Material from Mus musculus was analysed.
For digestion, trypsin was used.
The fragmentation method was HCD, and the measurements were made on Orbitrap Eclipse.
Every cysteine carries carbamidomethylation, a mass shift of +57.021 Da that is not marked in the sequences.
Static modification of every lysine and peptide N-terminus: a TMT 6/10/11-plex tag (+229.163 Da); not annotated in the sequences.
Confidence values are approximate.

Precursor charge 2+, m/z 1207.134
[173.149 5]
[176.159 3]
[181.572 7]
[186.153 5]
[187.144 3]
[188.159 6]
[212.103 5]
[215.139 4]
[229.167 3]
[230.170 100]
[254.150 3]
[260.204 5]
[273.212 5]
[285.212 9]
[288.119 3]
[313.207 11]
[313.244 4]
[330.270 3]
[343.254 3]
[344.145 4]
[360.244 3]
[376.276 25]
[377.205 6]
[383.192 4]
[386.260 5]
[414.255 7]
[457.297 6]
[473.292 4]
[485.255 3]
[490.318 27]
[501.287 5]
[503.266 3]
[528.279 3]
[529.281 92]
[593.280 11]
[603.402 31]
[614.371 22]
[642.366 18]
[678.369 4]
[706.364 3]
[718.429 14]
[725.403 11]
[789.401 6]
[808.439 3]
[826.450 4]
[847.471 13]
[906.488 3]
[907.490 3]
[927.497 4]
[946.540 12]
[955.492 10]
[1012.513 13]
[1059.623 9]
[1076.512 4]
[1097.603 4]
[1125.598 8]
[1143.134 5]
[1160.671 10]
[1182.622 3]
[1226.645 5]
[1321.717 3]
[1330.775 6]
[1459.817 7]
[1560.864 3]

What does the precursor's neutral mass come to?
The neutral mass is 2412.253 Da, from (m/z − 1.00728) × 2.

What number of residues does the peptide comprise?
17 amino acid residues.

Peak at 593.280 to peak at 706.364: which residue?
The residue mass of leucine or isoleucine (L/I) is 113.084, which matches the gap of 113.084.

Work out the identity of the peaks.
376.276	y1 +K
490.318	y2 +N
603.402	y3 +I
718.429	y4 +D
847.471	y5 +E
946.540	y6 +V
1059.623	y7 +I
1160.671	y8 +T
1330.775	y10 +GI
1459.817	y11 +E
1560.864	y12 +T
377.205	b1 +M[+15.9949]
593.280	b3 +TD
706.364	b4 +I
473.292	y2-NH3
414.255	b2-CH4SO
529.281	b3-CH4SO
642.366	b4-CH4SO
789.401	b5-CH4SO
1076.512	b8-CH4SO
678.369	a4
288.119	int. TEG
344.145	int. VED
230.170	whole tag

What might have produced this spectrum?
1) M[+15.9949]TDIM[+15.9949]TEGITIVEDINK: almost certain

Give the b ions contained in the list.
b1, b3 and b4.

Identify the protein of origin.
Syntaxin-binding protein 1 (Stxbp1, O08599), residues 47 to 63.